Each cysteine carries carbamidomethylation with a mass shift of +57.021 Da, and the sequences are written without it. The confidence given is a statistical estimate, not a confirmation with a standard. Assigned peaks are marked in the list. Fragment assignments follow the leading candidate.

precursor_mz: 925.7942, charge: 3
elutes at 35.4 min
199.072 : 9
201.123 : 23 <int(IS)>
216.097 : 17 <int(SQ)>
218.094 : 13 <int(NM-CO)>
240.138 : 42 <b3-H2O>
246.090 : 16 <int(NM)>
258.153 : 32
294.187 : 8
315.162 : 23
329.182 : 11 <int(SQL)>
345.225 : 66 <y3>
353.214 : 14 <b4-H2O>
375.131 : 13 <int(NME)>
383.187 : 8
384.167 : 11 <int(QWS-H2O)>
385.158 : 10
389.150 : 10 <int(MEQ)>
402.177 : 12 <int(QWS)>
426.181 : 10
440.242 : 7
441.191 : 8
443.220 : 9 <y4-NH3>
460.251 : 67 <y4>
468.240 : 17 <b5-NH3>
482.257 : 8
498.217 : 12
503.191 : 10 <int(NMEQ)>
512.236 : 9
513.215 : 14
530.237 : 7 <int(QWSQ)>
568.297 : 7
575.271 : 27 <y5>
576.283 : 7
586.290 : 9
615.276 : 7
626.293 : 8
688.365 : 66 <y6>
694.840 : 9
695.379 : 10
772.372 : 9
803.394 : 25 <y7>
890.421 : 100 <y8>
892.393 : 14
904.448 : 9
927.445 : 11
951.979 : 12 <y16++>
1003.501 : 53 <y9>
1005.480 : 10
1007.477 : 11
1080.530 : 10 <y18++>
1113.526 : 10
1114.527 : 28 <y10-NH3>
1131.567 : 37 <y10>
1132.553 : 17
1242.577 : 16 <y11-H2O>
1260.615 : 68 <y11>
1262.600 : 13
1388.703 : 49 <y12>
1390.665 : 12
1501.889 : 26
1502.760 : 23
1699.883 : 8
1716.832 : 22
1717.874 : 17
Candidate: GISLNMEQWSQLKEQISDIDDAVR (prob. 99%)
PTMs: none | Monoisotopic mass: 2774.3545 Da | Precursor error: +2.3 ppm | Intensity explained: 67% | From protein: Activated RNA polymerase II transcriptional coactivator p15 (Sub1, P11031) | Residues: 102-125 | Protein's organism: Mus musculus | Residues whose order the peaks leave open: G1-M6, E7-Q8, W9-L12, A22-R24

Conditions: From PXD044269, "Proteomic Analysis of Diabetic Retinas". Organism(s): Mus musculus. The study asks how diabetes changes the retinal proteome and O-glycoproteome in mice. Retinas from streptozotocin-induced diabetic and vehicle-treated control mice were taken 12 weeks after injection and analysed by global GeLC-MS/MS proteomics, with a separate O-glycan enriched workflow. Proteins were digested with trypsin. For these measurements the instrument was LTQ Orbitrap Velos and fragmentation was done by HCD.